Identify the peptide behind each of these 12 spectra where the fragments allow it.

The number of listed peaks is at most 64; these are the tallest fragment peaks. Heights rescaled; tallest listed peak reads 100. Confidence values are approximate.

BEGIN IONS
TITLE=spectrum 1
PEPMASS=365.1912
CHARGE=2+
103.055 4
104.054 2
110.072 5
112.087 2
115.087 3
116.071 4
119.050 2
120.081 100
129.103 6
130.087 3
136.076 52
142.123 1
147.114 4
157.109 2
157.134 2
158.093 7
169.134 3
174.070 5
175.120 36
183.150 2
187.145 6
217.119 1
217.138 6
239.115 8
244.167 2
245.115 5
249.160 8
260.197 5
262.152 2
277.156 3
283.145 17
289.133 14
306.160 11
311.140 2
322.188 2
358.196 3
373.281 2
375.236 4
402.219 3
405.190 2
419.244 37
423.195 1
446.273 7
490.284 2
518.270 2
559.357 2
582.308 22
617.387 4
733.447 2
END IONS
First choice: no peptide assigned

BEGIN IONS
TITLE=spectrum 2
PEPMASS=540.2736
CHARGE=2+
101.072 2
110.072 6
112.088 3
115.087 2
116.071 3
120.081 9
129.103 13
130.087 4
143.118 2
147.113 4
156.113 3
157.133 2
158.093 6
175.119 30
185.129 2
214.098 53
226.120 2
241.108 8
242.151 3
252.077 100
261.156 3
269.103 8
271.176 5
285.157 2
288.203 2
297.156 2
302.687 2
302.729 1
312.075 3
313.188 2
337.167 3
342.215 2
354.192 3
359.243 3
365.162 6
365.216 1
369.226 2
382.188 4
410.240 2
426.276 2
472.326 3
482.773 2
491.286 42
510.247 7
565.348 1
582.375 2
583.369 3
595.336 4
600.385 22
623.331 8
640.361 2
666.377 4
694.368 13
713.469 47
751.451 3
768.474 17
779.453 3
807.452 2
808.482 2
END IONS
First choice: no confident match

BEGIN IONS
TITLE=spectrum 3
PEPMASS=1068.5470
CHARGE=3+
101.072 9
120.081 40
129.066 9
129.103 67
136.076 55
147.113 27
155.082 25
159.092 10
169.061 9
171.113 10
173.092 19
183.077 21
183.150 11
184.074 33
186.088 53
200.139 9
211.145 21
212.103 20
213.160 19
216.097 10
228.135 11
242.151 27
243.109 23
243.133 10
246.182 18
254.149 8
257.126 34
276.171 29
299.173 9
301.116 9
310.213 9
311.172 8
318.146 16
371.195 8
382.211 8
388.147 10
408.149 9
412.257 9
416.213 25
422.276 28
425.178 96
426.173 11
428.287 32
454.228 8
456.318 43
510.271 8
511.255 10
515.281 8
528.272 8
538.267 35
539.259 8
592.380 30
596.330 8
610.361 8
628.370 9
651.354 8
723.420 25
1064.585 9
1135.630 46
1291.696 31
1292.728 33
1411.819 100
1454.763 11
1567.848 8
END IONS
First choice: none found

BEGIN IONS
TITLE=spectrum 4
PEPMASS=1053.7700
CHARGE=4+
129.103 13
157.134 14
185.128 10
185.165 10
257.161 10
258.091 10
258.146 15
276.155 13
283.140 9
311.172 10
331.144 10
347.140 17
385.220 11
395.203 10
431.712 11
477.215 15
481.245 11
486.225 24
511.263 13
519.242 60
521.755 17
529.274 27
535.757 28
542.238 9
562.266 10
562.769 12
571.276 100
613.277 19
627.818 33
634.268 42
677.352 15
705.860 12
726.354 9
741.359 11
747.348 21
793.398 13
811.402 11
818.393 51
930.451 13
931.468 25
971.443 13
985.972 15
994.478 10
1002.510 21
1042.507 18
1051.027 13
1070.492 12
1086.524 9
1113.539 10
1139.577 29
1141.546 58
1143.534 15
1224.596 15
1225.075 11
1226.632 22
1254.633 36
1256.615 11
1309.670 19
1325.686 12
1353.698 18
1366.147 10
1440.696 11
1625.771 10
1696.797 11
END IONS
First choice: no peptide assigned

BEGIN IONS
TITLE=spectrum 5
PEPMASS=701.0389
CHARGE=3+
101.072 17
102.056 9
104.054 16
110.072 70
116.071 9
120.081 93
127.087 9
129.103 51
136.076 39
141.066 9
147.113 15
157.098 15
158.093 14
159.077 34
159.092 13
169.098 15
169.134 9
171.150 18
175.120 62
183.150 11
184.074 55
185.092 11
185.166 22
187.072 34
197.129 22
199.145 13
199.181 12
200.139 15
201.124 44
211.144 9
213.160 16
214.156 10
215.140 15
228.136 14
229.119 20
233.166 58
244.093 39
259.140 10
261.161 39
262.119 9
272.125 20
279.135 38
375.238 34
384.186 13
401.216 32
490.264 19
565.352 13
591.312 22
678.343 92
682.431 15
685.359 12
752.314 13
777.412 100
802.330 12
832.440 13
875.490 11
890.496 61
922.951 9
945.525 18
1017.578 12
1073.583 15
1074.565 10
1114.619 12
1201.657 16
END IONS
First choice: no reliable match

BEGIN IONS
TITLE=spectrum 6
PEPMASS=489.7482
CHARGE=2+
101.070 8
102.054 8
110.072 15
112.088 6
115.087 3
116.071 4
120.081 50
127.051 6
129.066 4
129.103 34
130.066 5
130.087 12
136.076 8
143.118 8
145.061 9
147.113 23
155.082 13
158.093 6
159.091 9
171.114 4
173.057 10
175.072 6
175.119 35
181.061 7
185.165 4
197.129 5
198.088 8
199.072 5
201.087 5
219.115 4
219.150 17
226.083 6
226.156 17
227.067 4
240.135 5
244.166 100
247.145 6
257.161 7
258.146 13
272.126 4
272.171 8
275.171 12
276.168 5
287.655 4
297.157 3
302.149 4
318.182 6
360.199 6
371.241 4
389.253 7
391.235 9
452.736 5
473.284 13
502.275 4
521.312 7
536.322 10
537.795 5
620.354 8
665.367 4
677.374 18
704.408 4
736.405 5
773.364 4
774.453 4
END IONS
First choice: DGDGIFVQK, leaning, 65%
Identified fragments: 101.070 -> Imm-Q, 120.081 -> Imm-F, 129.103 -> y1-H2O+, 130.087 -> y1-NH3+, 145.061 -> a2+, 147.113 -> y1+, 173.057 -> b2+, 257.161 -> y2-H2O+, 258.146 -> y2-NH3+, 275.171 -> y2+, 318.182 -> int. GIF, 521.312 -> y4+

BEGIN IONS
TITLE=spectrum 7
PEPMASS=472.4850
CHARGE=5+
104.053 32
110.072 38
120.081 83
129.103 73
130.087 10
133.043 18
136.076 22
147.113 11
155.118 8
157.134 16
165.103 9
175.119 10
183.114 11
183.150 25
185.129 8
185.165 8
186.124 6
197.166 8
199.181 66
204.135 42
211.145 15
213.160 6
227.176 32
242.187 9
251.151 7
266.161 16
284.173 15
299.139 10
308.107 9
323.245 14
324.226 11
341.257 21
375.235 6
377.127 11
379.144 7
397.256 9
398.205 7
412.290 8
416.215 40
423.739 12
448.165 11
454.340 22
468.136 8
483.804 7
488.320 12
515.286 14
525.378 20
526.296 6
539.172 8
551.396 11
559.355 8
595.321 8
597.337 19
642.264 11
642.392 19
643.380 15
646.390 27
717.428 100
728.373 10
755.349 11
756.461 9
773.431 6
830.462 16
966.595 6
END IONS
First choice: no peptide assigned

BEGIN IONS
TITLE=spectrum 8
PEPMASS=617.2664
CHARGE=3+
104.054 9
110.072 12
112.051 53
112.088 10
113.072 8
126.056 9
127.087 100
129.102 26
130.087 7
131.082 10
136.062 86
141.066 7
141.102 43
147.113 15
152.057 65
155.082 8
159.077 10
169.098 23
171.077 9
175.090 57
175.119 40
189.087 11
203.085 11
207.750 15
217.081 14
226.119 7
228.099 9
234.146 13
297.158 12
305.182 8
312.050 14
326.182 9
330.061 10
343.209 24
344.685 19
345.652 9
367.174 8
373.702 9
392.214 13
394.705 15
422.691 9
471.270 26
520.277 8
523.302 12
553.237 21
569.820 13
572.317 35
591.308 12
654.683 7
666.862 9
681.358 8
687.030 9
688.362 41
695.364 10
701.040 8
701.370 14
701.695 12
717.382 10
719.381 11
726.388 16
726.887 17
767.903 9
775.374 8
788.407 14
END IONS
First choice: AMPSRSLS(+79.97)AT(+79.97)PAQSASK, doubtful, 30%; else AMPS(+79.97)RSLS(+79.97)ATPAQSASK, doubtful, 20%; else AMPSRS(+79.97)LS(+79.97)ATPAQSASK, doubtful, 20%; else AMPSRS(+79.97)LSAT(+79.97)PAQSASK, doubtful, 10%
Positional isomers that this scan does not fully resolve.
Identified fragments, assuming the first: 104.054 -> Imm-M, 112.088 -> Imm-R-NH3, 129.102 -> y1-H2O+, 130.087 -> y1-NH3+, 147.113 -> y1+, 175.090 -> a2+, 203.085 -> b2+, 234.146 -> y2+, 305.182 -> y3+, 344.685 -> y7++, 392.214 -> y4+, 520.277 -> y5+, 591.308 -> y6+, 688.362 -> y7+, 775.374 -> y15-H3PO4++

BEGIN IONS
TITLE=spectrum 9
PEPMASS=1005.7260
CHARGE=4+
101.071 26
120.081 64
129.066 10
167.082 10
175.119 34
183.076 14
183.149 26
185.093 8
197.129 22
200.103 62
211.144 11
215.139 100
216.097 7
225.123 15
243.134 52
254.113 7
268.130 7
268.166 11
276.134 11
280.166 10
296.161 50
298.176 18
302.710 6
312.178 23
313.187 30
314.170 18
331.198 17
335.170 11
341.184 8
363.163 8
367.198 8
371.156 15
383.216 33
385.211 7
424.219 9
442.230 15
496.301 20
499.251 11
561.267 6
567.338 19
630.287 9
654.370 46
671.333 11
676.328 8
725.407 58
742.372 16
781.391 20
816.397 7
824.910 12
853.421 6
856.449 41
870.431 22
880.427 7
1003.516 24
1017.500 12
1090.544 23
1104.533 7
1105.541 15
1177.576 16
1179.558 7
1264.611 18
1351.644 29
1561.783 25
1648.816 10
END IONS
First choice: EIAQPTGDKTAAQFSVS(+79.97)PSTFQSPISSSSFMASALAHR, doubtful, 35%; else EIAQPTGDKT(+79.97)AAQFSVSPSTFQSPISSSSFMASALAHR, doubtful, 20%; else EIAQPTGDKTAAQFS(+79.97)VSPSTFQSPISSSSFMASALAHR, doubtful, 10%; else EIAQPT(+79.97)GDKTAAQFSVSPSTFQSPISSSSFMASALAHR, doubtful, 10%
Positional isomers that this scan does not fully resolve.
Identified fragments, assuming the first: 101.071 -> Imm-Q, 120.081 -> Imm-F, 167.082 -> int. PS-H2O, 175.119 -> y1+, 183.149 -> int. PI-CO, 185.093 -> int. PS, 200.103 -> int. AQ, 211.144 -> int. PI, 215.139 -> a2+, 216.097 -> int. QS, 225.123 -> b2-H2O+, 243.134 -> b2+, 276.134 -> int. QF, 280.166 -> int. SPI-H2O, 296.161 -> b3-H2O+, 298.176 -> int. SPI, 312.178 -> y2+, 313.187 -> int. IAQ, 314.170 -> b3+, 371.156 -> int. PTGD, 383.216 -> y3+, 385.211 -> int. SPIS, 424.219 -> b4-H2O+, 442.230 -> b4+, 496.301 -> y4+, 499.251 -> int. PTGDK, 561.267 -> int. PSTFQ, 567.338 -> y5+, 654.370 -> y6+, 676.328 -> y13++, 725.407 -> y7+, 781.391 -> y15++, 816.397 -> y16-NH3++, 824.910 -> y16++, 856.449 -> y8+, 880.427 -> y17-NH3++, 1003.516 -> y9+, 1090.544 -> y10+, 1177.576 -> y11+, 1264.611 -> y12+, 1351.644 -> y13+, 1561.783 -> y15+, 1648.816 -> y16+

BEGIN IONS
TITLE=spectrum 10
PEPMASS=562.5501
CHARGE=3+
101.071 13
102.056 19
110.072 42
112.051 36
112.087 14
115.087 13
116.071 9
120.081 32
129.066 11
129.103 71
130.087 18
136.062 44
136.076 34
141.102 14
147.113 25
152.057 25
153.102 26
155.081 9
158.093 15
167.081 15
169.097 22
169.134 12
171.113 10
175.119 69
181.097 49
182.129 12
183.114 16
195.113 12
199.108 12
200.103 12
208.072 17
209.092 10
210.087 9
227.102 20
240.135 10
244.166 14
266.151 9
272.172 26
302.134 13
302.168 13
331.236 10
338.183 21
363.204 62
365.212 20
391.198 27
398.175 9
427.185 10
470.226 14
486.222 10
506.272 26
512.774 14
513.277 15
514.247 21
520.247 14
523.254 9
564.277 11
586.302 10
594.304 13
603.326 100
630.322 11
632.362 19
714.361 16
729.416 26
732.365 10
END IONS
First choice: S(+79.97)SS(+79.97)YLQEHQQYR, doubtful, 25%; else S(+79.97)S(+79.97)SYLQEHQQYR, doubtful, 20%; else SS(+79.97)S(+79.97)YLQEHQQYR, doubtful, 20%; else S(+79.97)SSY(+79.97)LQEHQQYR, doubtful, 10%
Positional isomers that this scan does not fully resolve.
Identified fragments, assuming the first: 101.071 -> Imm-Q, 102.056 -> Imm-E, 110.072 -> Imm-H, 112.087 -> Imm-R-NH3, 136.076 -> Imm-Y, 158.093 -> y1-NH3+, 175.119 -> y1+, 338.183 -> y2+, 486.222 -> y7-NH3++, 594.304 -> y4+

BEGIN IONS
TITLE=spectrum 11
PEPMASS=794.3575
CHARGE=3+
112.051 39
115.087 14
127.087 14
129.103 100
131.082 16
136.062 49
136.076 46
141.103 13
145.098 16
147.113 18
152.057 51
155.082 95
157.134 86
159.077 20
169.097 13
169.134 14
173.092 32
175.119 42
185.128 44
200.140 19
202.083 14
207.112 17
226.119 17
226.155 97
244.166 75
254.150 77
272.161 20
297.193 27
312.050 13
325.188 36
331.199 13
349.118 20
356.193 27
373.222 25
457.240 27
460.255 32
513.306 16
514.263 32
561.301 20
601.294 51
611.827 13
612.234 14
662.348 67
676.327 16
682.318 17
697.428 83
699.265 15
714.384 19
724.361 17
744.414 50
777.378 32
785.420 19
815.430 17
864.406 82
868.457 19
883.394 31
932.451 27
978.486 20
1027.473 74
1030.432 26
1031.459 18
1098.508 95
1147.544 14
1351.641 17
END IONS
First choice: KAS(+79.97)TTISGGM(+15.99)PGVAYSDTTSPTR, tentative, 55%; else KAST(+79.97)TISGGM(+15.99)PGVAYSDTTSPTR, doubtful, 25%; else KASTT(+79.97)ISGGM(+15.99)PGVAYSDTTSPTR, doubtful, 15%
Positional isomers that this scan does not fully resolve.
Identified fragments, assuming the first: 136.076 -> Imm-Y, 175.119 -> y1+, 200.140 -> b2+, 202.083 -> int. SGG, 254.150 -> int. PGV, 325.188 -> int. PGVA, 349.118 -> int. SGGM(+15.99), 356.193 -> y3-NH3+, 373.222 -> y3+, 460.255 -> y4+, 561.301 -> y5+, 662.348 -> y6+, 676.327 -> y13++, 682.318 -> b6+, 777.378 -> y7+, 785.420 -> b9-H3PO4+, 864.406 -> y8+, 883.394 -> b9+, 932.451 -> b10-H3PO4+, 1027.473 -> y9+, 1030.432 -> b10+, 1098.508 -> y10+, 1351.641 -> y13+

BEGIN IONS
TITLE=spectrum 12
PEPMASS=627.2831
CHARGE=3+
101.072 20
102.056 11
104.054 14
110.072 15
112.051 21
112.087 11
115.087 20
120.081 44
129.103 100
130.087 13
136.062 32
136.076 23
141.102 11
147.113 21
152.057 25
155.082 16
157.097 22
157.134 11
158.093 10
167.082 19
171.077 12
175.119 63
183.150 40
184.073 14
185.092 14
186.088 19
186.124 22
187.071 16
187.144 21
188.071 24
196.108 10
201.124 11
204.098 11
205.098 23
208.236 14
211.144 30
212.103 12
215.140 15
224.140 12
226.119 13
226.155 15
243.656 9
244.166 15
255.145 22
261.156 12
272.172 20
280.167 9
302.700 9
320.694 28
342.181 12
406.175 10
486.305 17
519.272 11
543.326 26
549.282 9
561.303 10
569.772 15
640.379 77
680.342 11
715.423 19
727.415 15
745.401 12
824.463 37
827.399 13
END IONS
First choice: ARS(+79.97)ESQQSVFSSYAPR, doubtful, 30%; else ARSESQQS(+79.97)VFSSYAPR, doubtful, 25%; else ARSES(+79.97)QQSVFSSYAPR, doubtful, 10%
Positional isomers that this scan does not fully resolve.
Identified fragments, assuming the first: 101.072 -> Imm-Q, 102.056 -> Imm-E, 112.087 -> Imm-R-NH3, 120.081 -> Imm-F, 136.076 -> Imm-Y, 158.093 -> y1-NH3+, 175.119 -> y1+, 255.145 -> y2-NH3+, 272.172 -> y2+, 680.342 -> y6+, 827.399 -> y7+

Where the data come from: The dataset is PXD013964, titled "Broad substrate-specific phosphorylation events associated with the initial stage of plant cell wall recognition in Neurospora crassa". The biological material was derived from Neurospora crassa. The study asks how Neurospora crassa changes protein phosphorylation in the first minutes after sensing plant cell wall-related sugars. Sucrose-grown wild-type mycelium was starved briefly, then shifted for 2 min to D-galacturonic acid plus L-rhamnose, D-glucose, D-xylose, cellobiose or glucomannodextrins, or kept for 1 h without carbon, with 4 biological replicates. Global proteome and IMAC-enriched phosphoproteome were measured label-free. Cleaved with trypsin. The data come from Q Exactive.